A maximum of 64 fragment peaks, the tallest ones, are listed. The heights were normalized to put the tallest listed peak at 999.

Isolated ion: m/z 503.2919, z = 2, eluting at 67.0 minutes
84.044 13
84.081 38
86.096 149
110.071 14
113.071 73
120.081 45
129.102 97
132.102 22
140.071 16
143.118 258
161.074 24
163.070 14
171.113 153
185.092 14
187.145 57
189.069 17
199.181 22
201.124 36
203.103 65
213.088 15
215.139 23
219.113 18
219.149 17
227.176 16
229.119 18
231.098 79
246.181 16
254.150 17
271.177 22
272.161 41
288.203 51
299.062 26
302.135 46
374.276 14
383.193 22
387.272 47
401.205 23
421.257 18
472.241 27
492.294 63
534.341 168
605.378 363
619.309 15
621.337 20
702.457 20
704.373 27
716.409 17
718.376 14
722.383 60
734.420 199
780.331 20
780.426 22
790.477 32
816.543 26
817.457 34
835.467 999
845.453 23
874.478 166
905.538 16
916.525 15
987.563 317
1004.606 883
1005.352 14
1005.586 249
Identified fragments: y_1 = 132.10, y_2 = 288.20, y_3 = 387.27, y_4 = 534.34, y_5 = 605.38, y_6 = 734.42, y_7 = 835.47, b_2 = 171.11, b_3 = 272.16, b_4 = 401.21, b_5 = 472.24, b_6 = 619.31, b_7 = 718.38, b_8 = 874.48, y_2-NH3 = 271.18, y_6-H2O = 716.41, y_7-H2O = 817.46, y_8-H2O = 916.53, b_3-H2O = 254.15, b_4-H2O = 383.19, a_2 = 143.12, internal-VT = 201.12, internal-TE-CO = 203.10, internal-TE-H2O = 213.09, internal-AF = 219.11, internal-TE = 231.10, internal-TEA = 302.14, immonium E-H2O = 84.04, immonium L/I = 86.10, immonium F = 120.08
Top hit: AVTEAFVRL (high)
Elemental formula: C46H76N12O13; Precursor mass error: +3.7 ppm; Cleavages seen: 7 of 8; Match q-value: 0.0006

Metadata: This one is from Homo sapiens. The sample: run type: fraction series; strain: SK-N-MC expressing HLA-A*02:01; material: cells; health: Ewing sarcoma; treatment: untreated; extract: HLA class I peptides (bb7.2 immunoprecipitation); fraction: 4. These are peptides measured without any protease digest. The instrument used was Orbitrap Fusion.